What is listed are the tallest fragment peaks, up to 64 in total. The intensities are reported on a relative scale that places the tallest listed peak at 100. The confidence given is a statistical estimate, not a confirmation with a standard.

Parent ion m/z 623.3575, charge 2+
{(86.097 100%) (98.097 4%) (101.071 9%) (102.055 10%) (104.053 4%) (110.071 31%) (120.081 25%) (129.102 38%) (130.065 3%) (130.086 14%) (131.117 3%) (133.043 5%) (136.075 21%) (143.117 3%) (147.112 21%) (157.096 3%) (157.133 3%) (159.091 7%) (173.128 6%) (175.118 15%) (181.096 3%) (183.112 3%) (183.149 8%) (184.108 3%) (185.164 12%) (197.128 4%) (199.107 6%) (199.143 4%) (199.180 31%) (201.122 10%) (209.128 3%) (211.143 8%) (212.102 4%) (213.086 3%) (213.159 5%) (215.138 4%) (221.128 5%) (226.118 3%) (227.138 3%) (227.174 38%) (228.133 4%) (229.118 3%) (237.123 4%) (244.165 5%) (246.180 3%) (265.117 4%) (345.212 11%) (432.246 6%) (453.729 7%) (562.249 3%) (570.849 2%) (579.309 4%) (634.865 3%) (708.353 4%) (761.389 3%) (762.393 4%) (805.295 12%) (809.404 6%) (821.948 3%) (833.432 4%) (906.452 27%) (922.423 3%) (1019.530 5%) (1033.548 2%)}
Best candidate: ILIPTEFSPTK (0.98)
Calculated monoisotopic mass: 1244.7016 Da
Cleavages seen: 8 of 10
Observed mass: 1244.700 Da
Order not fixed by the main ion series: P9-T10
Assignments:
- y1, 147.112
- y3, 345.212
- y4, 432.246
- y5, 579.309
- y6, 708.353
- y7, 809.404
- y8, 906.452
- y8^2, 453.729
- y9, 1019.530
- b2, 227.174
- y1-18, 129.102
- y1-17, 130.086
- a2, 199.180
- internal PT-18, 181.096
- internal IP-28, 183.149
- internal PT, 199.107
- internal IP, 211.143
- internal PTEFS, 562.249
- L/I immonium, 86.097
- E immonium, 102.055
- F immonium, 120.081

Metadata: Species in the dataset: Aedes aegypti and Dengue virus. Cleaved with trypsin.